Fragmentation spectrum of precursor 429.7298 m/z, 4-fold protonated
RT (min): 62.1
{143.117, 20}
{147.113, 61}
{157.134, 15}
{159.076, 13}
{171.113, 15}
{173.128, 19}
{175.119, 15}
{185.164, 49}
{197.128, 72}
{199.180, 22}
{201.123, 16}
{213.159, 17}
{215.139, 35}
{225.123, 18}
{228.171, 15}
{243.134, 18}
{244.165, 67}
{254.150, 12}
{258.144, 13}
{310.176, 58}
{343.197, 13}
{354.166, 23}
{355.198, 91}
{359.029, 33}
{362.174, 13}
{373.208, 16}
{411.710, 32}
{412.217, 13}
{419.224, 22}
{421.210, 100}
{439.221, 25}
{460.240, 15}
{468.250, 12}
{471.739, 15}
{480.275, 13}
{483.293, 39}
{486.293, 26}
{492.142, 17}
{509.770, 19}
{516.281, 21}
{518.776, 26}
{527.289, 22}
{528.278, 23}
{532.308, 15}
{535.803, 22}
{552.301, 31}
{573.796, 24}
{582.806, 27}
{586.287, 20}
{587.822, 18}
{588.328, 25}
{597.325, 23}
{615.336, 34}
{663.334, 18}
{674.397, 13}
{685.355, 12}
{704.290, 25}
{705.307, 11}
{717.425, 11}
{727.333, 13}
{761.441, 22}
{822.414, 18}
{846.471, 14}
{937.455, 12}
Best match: VKDQDVHLTQIEYK
Chance of being right: 0.99
Monoisotopic mass: 1714.8890 Da | Precursor mass error: +0.6 ppm | Bond coverage: 11 of 13 | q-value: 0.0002 | Neutral mass: 1714.890 Da | Order not shown by the fragments: V1-K2, Q4-D5
Ions assigned: 147.113 [y1], 310.176 [y2], 439.221 [y3], 552.301 [y4], 516.281 [y8 2+], 228.171 [b2], 343.197 [b3], 586.287 [b5], 685.355 [b6], 822.414 [b7], 411.710 [b7 2+], 468.250 [b8 2+], 518.776 [b9 2+], 582.806 [b10 2+], 421.210 [y3-H2O], 663.334 [y5-NH3], 509.770 [b9-H2O 2+], 573.796 [b10-H2O 2+]

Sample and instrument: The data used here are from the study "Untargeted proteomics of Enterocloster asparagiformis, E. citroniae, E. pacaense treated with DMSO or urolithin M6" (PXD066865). Recorded for this sample: material: cell lysate; treatment: vehicle (DMSO); time: 4 h. Enzyme used for proteolysis: trypsin. The instrument in this experiment was Orbitrap Fusion.